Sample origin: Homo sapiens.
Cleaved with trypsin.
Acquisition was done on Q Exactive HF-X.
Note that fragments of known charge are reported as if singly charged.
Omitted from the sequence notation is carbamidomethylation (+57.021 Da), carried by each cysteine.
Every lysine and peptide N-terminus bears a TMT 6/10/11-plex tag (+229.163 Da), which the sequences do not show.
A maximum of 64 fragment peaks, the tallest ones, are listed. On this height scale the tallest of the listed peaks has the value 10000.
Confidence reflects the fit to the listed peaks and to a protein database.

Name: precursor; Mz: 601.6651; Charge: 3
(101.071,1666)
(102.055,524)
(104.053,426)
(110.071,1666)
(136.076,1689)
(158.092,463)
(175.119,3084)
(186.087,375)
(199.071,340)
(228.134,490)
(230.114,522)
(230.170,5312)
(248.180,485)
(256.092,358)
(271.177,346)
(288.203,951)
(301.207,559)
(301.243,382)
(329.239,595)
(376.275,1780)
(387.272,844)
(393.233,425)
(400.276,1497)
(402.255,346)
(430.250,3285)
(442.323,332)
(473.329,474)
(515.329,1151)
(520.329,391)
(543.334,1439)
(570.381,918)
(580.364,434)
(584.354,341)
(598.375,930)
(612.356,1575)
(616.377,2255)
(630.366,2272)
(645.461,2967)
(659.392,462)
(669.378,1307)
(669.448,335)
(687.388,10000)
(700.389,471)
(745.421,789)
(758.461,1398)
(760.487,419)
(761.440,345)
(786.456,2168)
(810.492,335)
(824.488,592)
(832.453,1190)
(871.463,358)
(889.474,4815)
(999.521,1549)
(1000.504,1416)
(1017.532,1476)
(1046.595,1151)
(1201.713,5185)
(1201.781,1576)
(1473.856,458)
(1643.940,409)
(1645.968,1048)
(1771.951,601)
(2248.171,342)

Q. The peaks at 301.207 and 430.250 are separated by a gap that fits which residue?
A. With a residue mass of 129.043, glutamate (E) matches the gap of 129.043.

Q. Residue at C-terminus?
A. R, that is, arginine.

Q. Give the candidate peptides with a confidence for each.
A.
1. AEISGVQGSETQVLR, probability 0.99

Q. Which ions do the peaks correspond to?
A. 175.119 = y1, 288.203 = y2, 387.272 = y3, 515.329 = y4, 616.377 = y5, 745.421 = y6, 832.453 = y7, 889.474 = y8, 1017.532 = y9, 301.207 = b1, 430.250 = b2, 543.334 = b3, 630.366 = b4, 687.388 = b5, 786.456 = b6, 158.092 = y1-NH3, 271.177 = y2-NH3, 871.463 = y8-H2O, 999.521 = y9-H2O, 1000.504 = y9-NH3, 612.356 = b4-H2O, 669.378 = b5-H2O, 402.255 = a2, 659.392 = a5, 758.461 = a6, 186.087 = internal QG, 228.134 = internal VQ, 230.114 = internal TQ, 101.071 = imm(Q), 102.055 = imm(E), 230.170 = cleaved tag

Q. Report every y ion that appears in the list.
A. y1, y2, y3, y4, y5, y6, y7, y8 and y9.